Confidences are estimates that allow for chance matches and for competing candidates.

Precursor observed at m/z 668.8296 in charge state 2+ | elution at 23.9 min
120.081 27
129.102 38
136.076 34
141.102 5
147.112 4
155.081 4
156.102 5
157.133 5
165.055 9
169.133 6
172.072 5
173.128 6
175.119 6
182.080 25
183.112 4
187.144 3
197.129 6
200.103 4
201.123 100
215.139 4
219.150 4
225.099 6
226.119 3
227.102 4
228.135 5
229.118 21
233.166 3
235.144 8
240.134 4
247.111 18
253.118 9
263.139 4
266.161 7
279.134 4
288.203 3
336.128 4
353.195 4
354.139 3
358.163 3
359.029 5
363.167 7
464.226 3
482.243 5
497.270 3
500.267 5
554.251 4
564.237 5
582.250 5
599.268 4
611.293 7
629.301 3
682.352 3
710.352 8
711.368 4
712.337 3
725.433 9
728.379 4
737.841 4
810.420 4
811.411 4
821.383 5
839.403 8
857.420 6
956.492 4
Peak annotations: 182.080 [y1], 253.118 [y2], 229.118 [b2], 358.163 [b3], 582.250 [b5], 710.352 [b6], 857.420 [b7], 956.492 [b8], 363.167 [y3-18], 564.237 [b5-18], 839.403 [b7-18], 201.123 [a2], 682.352 [a6], 200.103 [QA internal], 225.099 [SH internal], 228.135 [VQ internal], 266.161 [HK internal], 336.128 [ESH-18 internal], 353.195 [SHK internal], 354.139 [ESH internal], 500.267 [SHKF internal], 120.081 [imm. F], 136.076 [imm. Y]
Sequences that fit:
1. DIESHKFVQAY | 99%
Modified residues: none; Formula: C61H89N15O19; Monoisotopic mass: 1335.6459 Da; Error: -0.9 ppm; Explained intensity: 56%; Precursor neutral mass: 1335.645 Da; Order not fixed by the main ion series: D1-I2, S4-H5

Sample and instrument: Conditions of this sample: organism: Alternaria alternata; material: resting conidia. The protein sample was treated with trypsin for digestion. Data were collected on Q Exactive.